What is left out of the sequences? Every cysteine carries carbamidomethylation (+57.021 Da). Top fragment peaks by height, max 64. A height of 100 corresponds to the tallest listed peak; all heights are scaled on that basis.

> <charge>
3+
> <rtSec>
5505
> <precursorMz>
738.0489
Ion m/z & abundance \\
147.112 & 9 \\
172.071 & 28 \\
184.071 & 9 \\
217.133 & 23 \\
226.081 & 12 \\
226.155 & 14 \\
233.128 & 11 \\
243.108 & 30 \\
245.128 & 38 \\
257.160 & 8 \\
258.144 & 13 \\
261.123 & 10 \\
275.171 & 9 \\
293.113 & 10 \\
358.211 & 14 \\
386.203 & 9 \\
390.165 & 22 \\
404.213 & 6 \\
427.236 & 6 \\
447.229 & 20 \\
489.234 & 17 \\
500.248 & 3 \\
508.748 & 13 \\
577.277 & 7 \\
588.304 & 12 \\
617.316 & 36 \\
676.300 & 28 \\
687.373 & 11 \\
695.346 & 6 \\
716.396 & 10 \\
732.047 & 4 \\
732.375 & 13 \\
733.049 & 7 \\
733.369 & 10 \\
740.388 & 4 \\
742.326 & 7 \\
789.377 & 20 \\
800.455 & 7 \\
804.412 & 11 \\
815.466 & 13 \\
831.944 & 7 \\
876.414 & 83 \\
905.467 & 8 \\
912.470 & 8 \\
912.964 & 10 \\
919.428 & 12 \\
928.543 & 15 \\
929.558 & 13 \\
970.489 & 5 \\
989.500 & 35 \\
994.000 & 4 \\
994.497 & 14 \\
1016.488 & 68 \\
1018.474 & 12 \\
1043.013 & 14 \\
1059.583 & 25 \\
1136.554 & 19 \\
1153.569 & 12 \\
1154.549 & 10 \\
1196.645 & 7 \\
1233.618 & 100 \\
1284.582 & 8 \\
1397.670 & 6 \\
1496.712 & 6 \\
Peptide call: KPYEVVVLMHPDASLEEQK (0.99)
Mods: none; Formula: C99H158N24O31S; Monoisotopic mass: 2211.1246 Da; Precursor error: +0.1 ppm; Backbone bonds with an ion: 14 of 18; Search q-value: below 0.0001; Source protein: Small ribosomal subunit protein bS6 (rpsF, Q6MRP3); Residues: 8-26; Precursor neutral mass: 2211.125 Da; Order not fixed by the main ion series: E4-V6, S14-E16
Peak assignments: [(147.11, "y1"), (275.17, "y2"), (404.21, "y3"), (733.37, "y6"), (804.41, "y7"), (919.43, "y8"), (1016.49, "y9"), (508.75, "y9++"), (1153.57, "y10"), (577.28, "y10++"), (1284.58, "y11"), (1397.67, "y12"), (1496.71, "y13"), (912.47, "y16++"), (994.00, "y17++"), (695.35, "y18+++"), (226.16, "b2"), (716.40, "b6"), (815.47, "b7"), (928.54, "b8"), (1059.58, "b9"), (1196.65, "b10"), (740.39, "b13++"), (257.16, "y2-H2O"), (258.14, "y2-NH3"), (386.20, "y3-H2O"), (500.25, "b4-H2O"), (831.94, "b15-NH3++"), (732.05, "parent-H2O+++"), (732.38, "parent-NH3+++"), (390.17, "PYE internal"), (489.23, "PYEV internal"), (588.30, "PYEVV internal"), (687.37, "PYEVVV internal"), (912.96, "y16++ 13C")]

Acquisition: Sample details: organism: Bdellovibrio bacteriovorus; material: cells; extract: whole cell extract; method: Q Exactive, HCD, 120 min gradient. Digestion protease: trypsin. Fragmented using HCD.